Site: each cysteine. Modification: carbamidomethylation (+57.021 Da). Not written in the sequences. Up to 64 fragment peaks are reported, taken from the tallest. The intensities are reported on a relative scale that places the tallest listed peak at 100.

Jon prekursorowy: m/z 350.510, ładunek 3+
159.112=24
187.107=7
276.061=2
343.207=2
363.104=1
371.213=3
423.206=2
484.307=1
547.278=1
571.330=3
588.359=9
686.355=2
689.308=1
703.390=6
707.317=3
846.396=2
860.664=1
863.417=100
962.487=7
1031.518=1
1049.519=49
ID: SVCDSLGRR
Reliability: confident
Modifications: only the fixed ones
Calculated mass: 1048.5084 Da
Matched intensity: 94%
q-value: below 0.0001
Interpreted peaks:
| m/z | ion |
|---|---|
| 159.11 | a2 |
| 187.11 | b2 |
| 371.21 | y3-17 |
| 423.21 | y7-18^2 |
| 571.33 | y5-17 |
| 588.36 | y5 |
| 686.36 | y6-17 |
| 703.39 | y6 |
| 846.40 | y7-17 |
| 863.42 | y7 |
| 962.49 | y8 |
| 1049.52 | prec |

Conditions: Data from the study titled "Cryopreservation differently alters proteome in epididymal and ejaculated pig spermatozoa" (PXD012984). Source organism: Sus scrofa domesticus. Experimental condition: material: spermatozoa. Digest: trypsin. The experiment used TripleTOF 5600 as its mass spectrometer.